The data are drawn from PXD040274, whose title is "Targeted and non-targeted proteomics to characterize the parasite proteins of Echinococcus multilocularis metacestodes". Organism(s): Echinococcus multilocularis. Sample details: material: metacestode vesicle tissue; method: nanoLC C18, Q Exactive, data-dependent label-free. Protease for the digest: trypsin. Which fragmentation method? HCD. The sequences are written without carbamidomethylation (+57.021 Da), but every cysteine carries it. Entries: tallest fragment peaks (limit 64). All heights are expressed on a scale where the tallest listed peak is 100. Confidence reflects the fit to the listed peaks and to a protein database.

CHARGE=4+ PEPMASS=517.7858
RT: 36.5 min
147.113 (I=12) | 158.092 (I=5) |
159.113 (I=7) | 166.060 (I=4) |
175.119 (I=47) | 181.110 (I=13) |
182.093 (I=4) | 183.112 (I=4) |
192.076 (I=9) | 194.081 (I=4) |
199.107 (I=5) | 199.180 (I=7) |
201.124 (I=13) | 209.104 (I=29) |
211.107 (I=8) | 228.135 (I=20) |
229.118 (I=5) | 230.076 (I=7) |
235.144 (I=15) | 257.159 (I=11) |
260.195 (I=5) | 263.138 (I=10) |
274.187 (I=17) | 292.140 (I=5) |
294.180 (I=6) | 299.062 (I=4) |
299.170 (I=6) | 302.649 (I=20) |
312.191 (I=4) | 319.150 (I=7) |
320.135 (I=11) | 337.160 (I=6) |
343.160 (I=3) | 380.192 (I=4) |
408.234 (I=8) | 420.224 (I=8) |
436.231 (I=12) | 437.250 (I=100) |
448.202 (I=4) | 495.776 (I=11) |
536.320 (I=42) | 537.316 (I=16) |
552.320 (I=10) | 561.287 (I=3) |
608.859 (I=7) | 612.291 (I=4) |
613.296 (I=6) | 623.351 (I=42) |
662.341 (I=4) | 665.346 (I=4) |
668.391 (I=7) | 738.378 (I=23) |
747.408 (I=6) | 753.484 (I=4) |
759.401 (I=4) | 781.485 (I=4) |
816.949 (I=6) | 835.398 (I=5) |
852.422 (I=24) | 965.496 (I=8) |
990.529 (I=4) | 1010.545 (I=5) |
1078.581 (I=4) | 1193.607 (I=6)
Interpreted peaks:
175.119,y1 +R
274.187,y2 +V
437.250,y3 +Y
536.320,y4 +V
623.351,y5 +S
738.378,y6 +D
852.422,y7 +N
965.496,y8 +L
1078.581,y9 +L
1193.607,y10 +D
816.949,y14++
228.135,b2 +VQ
299.170,b3 +A
436.231,b4 +H
747.408,b7 +PTL
990.529,b9 +KD
495.776,b9++
552.320,b10++ +L
608.859,b11++ +L
158.092,y1-NH3
257.159,y2-NH3
420.224,y3-NH3
835.398,y7-NH3
211.107,b2-NH3
408.234,a4
181.110,internal-AH-CO
199.107,internal-PT
201.124,internal-DL-CO
209.104,internal-AH
229.118,internal-DL
230.076,internal-ND
235.144,internal-VY-CO
263.138,internal-VY
294.180,internal-PTL-H2O
312.191,internal-PTL
337.160,internal-QAH
343.160,internal-LND
First choice: VQAHPTLKDLLNDSVYVR
Chance of being right: 99%
PTMs: none
Calculated mass: 2067.1113 Da
Precursor mass error: +1.4 ppm
Backbone bonds with an ion: 14 of 17
Protein: Stress-induced-phosphoprotein 1 (EmuJ_000264900, A0A087W2F4)
Protein's organism: Echinococcus multilocularis
Measured neutral mass: 2067.114 Da